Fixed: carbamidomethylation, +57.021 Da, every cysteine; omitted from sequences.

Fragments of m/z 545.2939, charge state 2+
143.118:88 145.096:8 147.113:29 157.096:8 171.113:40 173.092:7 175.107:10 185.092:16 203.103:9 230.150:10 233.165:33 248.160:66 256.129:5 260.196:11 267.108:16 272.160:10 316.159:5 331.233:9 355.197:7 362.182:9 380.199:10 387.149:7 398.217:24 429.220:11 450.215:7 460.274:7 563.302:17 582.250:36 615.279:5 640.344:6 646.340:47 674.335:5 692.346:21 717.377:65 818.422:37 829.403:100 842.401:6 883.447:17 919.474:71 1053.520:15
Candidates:
  AVTTAGEEALK (99%)
Mods: none
Precursor error: +1.7 ppm
Share of listed intensity explained: 53%
From protein: Importin N-terminal domain-containing protein (xpo-1, Q23089)
Protein positions: 741-751
Species: Caenorhabditis elegans
Interpreted peaks:
a2+ 143.118
internal TA-CO 145.096
y1+ 147.113
b2+ 171.113
internal TA 173.092
internal TT-CO 175.107
internal TT-H2O 185.092
internal TT 203.103
y2+ 260.196
b3+ 272.160
y3+ 331.233
b4-H2O+ 355.197
internal AGEE 387.149
y4+ 460.274
y6+ 646.340
y7+ 717.377
y8+ 818.422
y9+ 919.474

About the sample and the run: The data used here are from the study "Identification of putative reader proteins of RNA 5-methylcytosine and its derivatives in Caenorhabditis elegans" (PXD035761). Derived from Caenorhabditis elegans. The sample: material: whole worm lysate, RNA bait pulldown; time: gravid adult; medium: NGM plates with E. coli HB101. The protease used was trypsin. The mass spectrometer used for acquisition was Q Exactive. Note that fragments of known charge are reported as if singly charged.